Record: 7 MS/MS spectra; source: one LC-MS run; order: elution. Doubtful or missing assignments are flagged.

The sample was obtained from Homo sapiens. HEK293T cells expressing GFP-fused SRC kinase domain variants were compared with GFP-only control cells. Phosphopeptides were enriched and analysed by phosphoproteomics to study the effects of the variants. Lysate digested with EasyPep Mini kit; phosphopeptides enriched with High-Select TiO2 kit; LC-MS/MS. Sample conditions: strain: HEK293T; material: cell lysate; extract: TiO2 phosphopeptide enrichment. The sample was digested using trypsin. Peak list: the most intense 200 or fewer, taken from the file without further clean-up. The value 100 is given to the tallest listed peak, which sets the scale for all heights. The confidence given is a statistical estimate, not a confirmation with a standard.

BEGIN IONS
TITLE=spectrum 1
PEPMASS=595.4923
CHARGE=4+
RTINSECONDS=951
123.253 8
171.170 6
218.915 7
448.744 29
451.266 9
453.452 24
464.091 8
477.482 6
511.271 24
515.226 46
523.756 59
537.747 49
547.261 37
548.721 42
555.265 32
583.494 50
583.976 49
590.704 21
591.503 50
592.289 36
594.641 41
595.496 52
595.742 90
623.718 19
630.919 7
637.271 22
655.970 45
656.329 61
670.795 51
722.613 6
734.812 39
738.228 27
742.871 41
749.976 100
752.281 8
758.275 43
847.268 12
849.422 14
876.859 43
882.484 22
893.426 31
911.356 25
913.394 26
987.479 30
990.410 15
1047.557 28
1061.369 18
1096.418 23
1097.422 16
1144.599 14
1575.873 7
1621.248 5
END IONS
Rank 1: MSDHRPAMGYHGQGPSDHY[+79.9663]R
Match probability: 0.90
Bond coverage: 5 of 19 | Order not fixed by the main ion series: S2-R5, P6-H11, G14-R20
Fragment ions:
  911.36 y7
  1096.42 y9
  548.72 y9++
  876.86 y15++
  749.98 y19+++
  670.80 b12++
  734.81 b13++
  595.50 parent++++
  595.74 parent++++ isotope
  1097.42 y9 isotope

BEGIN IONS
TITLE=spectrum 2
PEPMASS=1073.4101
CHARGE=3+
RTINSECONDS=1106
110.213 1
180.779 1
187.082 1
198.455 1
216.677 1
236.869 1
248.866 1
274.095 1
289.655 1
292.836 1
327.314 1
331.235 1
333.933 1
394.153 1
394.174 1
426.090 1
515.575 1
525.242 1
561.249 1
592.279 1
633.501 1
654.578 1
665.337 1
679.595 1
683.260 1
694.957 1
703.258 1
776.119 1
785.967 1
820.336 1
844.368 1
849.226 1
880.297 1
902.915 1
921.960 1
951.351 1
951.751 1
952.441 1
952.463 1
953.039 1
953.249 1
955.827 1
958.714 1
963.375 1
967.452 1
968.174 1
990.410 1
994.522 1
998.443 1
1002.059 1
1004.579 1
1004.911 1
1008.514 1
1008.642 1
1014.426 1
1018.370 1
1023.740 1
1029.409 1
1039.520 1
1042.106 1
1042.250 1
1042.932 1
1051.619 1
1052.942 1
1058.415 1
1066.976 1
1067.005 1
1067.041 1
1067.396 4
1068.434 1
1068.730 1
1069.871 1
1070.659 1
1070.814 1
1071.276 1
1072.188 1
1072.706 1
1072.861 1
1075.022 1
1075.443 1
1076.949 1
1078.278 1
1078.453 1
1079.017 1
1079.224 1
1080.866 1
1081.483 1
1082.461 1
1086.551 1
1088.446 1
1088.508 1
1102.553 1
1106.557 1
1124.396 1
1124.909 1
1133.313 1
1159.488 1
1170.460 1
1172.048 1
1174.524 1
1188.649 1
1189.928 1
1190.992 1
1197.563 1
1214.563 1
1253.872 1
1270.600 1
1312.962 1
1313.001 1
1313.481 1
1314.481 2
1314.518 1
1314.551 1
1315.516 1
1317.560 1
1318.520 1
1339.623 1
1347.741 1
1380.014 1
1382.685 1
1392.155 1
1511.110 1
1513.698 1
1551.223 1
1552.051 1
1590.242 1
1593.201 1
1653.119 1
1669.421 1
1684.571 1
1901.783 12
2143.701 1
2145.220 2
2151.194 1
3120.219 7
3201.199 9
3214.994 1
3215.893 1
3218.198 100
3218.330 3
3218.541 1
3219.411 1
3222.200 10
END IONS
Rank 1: ETQTHENMSQLSEEEQNKDY[+79.9663]QDC[+57.0215]S[+79.9663]K
Match probability: 0.10
Competing matches: ETQTHENMSQLS[+79.9663]EEEQNKDY[+79.9663]QDC[+57.0215]SK, probability 0.05; ETQTHENMS[+79.9663]QLSEEEQNKDY[+79.9663]QDC[+57.0215]SK, probability 0.05; ETQT[+79.9663]HENMSQLSEEEQNKDY[+79.9663]QDC[+57.0215]SK, probability 0.05; none of these, probability 0.75
Positional isomers that this scan does not fully resolve.
Fragment ions (best match):
  1124.40 y17++
  1189.93 y18++
  1380.01 y21++
  1058.42 b9
  1901.78 b16
  1315.52 b21++
  1075.44 y17-H3PO4++
  1067.40 parent-H2O+++
  3218.20 parent

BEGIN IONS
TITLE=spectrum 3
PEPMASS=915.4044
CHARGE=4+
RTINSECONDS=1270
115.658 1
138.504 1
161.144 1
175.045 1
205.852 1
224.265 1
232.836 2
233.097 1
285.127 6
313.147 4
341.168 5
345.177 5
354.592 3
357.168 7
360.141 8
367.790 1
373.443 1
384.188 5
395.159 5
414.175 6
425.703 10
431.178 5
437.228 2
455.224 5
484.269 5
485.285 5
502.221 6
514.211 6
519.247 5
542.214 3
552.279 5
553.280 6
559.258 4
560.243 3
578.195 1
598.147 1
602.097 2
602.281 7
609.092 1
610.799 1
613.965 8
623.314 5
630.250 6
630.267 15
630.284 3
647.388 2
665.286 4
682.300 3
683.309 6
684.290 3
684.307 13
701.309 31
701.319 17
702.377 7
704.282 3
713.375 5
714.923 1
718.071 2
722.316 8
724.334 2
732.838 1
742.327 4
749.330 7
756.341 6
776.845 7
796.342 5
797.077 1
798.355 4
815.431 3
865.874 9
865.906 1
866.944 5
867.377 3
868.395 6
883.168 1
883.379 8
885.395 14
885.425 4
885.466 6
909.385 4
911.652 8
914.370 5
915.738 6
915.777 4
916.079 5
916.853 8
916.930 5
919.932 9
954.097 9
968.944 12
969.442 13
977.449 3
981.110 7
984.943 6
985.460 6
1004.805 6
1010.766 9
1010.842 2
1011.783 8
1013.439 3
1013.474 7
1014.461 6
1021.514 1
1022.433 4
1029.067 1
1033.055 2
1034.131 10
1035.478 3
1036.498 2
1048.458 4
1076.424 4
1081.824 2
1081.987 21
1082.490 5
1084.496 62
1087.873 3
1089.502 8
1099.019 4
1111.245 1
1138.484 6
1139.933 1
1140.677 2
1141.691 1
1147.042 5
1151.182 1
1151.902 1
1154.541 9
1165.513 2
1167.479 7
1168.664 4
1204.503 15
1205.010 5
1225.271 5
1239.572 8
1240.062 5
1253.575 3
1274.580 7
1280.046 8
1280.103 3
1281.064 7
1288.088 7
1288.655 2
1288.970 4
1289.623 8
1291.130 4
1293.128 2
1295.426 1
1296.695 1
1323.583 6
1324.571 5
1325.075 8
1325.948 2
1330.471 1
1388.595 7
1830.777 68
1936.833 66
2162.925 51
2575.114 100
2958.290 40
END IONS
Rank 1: AQETEAAPSQAPADEPEPESAAAQSQENQDT[+79.9663]RPK
Match probability: 0.80
Competing matches: AQETEAAPSQAPADEPEPESAAAQS[+79.9663]QENQDTRPK, probability 0.10
Positional isomers that this scan does not fully resolve.
Fragment ions (best match):
  776.85 y13++
  1936.83 y17
  968.94 y17++
  2162.93 y19
  1081.99 y19++
  2575.11 y23
  1323.58 y24++
  2958.29 y27
  1034.13 y29+++
  630.27 b6
  701.31 b7
  798.36 b8
  885.40 b9
  1013.44 b10
  1084.50 b11
  919.93 y17-H3PO4++
  1274.58 y24-H3PO4++
  542.21 b5-NH3
  683.31 b7-H2O
  684.29 b7-NH3
  867.38 b9-H2O
  602.28 a6
  985.46 a10
  360.14 int. ETE
  384.19 int. APSQ
  431.18 int. ETEA
  552.28 int. PSQAPA
  969.44 y17++ isotope
  1082.49 y19++ isotope

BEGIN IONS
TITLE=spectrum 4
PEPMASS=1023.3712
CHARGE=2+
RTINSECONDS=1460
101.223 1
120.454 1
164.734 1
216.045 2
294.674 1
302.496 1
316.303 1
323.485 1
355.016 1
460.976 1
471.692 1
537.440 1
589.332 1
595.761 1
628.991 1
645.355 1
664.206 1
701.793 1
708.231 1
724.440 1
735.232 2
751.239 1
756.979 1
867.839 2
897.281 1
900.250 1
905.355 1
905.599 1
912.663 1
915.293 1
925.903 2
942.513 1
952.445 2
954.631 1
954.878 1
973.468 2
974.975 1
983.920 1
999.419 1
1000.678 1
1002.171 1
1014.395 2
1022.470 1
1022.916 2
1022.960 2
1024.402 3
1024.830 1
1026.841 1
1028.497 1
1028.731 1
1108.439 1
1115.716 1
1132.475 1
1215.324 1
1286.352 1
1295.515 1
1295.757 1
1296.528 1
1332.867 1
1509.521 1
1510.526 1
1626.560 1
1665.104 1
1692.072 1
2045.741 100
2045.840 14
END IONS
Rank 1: AY[+79.9663]ADSYYY[+79.9663]EDGGMKPR
Match probability: 0.20
Competing matches: AYADSY[+79.9663]YY[+79.9663]EDGGMKPR, probability 0.15; AY[+79.9663]ADSYY[+79.9663]YEDGGMKPR, probability 0.10; AYADSY[+79.9663]Y[+79.9663]YEDGGMKPR, probability 0.05; none of these, probability 0.50
Positional isomers that this scan does not fully resolve.
Fragment ions (best match):
  645.36 y6
  1295.52 y10
  751.24 b6
  1286.35 b9
  2045.74 parent
  1296.53 y10 isotope

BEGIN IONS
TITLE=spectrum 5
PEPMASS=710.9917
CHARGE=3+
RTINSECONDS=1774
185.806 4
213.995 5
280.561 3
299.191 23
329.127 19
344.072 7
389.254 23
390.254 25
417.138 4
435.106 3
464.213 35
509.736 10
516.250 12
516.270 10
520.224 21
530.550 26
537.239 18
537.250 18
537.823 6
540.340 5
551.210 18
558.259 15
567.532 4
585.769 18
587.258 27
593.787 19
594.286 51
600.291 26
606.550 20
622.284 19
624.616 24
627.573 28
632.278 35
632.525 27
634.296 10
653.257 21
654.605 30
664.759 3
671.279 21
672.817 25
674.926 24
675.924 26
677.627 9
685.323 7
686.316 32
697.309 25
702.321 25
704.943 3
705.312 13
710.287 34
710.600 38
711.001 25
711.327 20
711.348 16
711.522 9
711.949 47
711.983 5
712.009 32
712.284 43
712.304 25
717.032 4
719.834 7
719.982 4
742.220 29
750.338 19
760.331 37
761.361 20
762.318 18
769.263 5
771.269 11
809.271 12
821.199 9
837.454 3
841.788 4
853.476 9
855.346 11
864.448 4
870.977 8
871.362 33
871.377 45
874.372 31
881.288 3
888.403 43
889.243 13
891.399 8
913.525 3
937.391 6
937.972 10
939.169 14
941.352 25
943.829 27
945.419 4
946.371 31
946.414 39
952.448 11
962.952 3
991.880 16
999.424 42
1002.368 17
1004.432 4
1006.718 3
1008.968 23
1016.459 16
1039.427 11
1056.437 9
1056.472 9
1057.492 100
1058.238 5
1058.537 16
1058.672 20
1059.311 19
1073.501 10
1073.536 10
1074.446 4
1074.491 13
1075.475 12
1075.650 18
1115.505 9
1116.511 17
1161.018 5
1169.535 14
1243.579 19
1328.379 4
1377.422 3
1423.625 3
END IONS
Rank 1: RPFDGEDGALGQQQY[+79.9663]LTR
Match probability: 0.99
Bond coverage: 10 of 17 | Order not fixed by the main ion series: R1-D4, G5-E6, D7-G8, L16-R18
Fragment ions:
  389.25 y3
  632.28 y4
  760.33 y5
  888.40 y6
  1016.46 y7
  537.24 y8++
  593.79 y9++
  516.25 b4
  702.32 b6
  874.37 b8
  945.42 b9
  1115.51 b11
  558.26 b11++
  1243.58 b12
  622.28 b12++
  686.32 b13++
  750.34 b14++
  871.38 y6-NH3
  999.42 y7-NH3
  1056.44 y8-NH3
  1169.54 y9-NH3
  705.31 parent-NH3+++

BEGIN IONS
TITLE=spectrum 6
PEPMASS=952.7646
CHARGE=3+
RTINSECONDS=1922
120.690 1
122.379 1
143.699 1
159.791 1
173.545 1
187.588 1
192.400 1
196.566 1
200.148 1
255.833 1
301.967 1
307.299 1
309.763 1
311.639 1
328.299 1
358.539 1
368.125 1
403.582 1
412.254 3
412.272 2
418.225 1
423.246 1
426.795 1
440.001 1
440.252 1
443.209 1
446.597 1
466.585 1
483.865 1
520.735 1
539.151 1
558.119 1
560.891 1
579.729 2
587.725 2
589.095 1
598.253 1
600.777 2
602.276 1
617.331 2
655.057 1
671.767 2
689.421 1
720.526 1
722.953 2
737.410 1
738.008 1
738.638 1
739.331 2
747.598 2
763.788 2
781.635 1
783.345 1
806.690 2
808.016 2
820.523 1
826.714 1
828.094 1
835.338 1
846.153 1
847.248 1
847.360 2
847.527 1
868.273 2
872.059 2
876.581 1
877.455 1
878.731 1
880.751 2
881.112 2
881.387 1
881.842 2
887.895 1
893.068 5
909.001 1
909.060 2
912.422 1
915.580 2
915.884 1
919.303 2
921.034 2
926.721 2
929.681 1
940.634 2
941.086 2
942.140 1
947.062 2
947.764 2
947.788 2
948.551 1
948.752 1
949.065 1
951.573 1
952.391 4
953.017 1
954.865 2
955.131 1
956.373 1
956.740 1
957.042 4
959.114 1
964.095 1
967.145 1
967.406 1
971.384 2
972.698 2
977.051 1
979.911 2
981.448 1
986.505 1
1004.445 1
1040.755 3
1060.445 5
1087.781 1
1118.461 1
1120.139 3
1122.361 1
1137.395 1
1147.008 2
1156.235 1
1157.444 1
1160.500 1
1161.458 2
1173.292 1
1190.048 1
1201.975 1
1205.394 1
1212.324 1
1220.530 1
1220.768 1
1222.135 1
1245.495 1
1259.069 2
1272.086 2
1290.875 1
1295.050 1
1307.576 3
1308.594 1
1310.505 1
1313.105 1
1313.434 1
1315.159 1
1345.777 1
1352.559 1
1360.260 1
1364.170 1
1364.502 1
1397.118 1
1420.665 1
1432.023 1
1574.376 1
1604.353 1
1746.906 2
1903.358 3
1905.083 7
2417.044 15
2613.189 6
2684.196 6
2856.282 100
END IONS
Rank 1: ATAPVPTVGEGYGY[+79.9663]GHESELSQASAAAR
Match probability: 0.30
Competing matches: ATAPVPTVGEGY[+79.9663]GYGHESELSQASAAAR, probability 0.25; none of these, probability 0.45
Positional isomers that this scan does not fully resolve.
Fragment ions (best match):
  967.41 y18++
  1060.45 y20++
  1160.50 y22++
  2417.04 y23
  2613.19 y25
  2684.20 y26
  440.25 b5
  737.41 b8
  986.51 y10-NH3
  1147.01 b22-H2O++
  412.25 a5
  2856.28 parent

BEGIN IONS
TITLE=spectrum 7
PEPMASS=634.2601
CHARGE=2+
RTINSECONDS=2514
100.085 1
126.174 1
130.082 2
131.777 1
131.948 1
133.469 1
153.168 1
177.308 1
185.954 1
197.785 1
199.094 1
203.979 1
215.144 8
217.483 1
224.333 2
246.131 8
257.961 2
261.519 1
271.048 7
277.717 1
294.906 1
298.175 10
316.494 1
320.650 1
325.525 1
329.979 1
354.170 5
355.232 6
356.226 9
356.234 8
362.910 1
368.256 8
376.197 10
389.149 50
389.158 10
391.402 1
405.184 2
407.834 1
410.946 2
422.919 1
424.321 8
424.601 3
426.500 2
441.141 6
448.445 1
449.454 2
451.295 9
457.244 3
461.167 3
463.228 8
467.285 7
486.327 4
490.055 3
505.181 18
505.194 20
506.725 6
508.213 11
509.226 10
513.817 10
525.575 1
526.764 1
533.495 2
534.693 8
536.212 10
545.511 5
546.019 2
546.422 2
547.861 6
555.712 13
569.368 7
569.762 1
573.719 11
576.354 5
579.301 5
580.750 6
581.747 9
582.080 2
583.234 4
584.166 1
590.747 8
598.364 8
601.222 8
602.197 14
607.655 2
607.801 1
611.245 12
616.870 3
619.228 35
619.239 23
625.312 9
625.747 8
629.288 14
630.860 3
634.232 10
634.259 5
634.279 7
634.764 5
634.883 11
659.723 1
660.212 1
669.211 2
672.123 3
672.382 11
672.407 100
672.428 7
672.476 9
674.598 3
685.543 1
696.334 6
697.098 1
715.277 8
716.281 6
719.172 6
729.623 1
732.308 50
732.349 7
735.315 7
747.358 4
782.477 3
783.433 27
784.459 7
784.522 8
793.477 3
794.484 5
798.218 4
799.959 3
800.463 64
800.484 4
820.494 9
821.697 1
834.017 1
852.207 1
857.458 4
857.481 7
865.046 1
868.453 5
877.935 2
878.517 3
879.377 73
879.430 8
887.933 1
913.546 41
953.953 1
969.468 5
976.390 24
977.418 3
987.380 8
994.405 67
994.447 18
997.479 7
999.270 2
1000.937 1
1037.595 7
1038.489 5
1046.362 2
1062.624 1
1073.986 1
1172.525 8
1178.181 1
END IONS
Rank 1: SWDFLNSY[+79.9663]R
Match probability: 0.99
Bond coverage: 6 of 8 | Order not fixed by the main ion series: S7-R9
Fragment ions:
  505.18 y3
  619.23 y4
  732.31 y5
  879.38 y6
  994.41 y7
  590.75 y8++
  389.15 b3
  536.21 b4
  601.22 y4-H2O
  602.20 y4-NH3
  715.28 y5-NH3
  976.39 y7-H2O
  581.75 y8-H2O++
  625.75 parent-NH3++
  634.26 parent++
  634.76 parent++ isotope
  716.28 y5-NH3 isotope